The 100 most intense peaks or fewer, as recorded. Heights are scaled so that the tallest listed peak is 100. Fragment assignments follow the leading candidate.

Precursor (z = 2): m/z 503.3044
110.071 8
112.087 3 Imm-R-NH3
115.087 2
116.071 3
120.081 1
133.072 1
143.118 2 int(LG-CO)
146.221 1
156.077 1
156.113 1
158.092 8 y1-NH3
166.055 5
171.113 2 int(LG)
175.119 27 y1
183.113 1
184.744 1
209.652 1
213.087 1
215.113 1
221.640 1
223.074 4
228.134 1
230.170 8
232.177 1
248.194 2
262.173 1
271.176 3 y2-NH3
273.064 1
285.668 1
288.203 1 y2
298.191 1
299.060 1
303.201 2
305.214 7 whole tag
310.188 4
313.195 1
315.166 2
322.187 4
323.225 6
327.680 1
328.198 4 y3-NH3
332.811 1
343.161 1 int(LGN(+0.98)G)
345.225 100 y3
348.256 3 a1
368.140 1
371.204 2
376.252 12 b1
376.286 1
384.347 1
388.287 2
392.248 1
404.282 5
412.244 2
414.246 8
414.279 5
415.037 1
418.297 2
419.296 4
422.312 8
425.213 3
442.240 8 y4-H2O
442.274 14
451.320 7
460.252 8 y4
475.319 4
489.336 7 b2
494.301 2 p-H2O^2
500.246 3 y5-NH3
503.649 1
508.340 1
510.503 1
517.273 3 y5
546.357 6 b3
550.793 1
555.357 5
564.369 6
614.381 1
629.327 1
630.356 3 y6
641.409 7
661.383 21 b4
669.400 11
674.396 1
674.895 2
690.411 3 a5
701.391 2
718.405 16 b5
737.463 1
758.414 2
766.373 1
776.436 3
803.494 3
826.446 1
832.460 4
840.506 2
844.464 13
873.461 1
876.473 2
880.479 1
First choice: (+304.21)-ALGN(+0.98)GLR
Probability: 0.99
Modifications: a TMTpro tag on the N-terminus and deamidation on N4 | Calculated mass: 1004.5939 Da | Mass error: +0.3 ppm | Share of listed intensity explained: 54% | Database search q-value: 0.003 | Order not shown by the fragments: none

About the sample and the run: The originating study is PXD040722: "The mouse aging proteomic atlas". The sample analysed here came from Mus musculus. Recorded for this sample: strain: C57BL/6J; genotype: wild type; mixed in run: ages 6, 15, 24 and 30 months. enzyme=trypsin. Spectrometer: Orbitrap Fusion Lumos.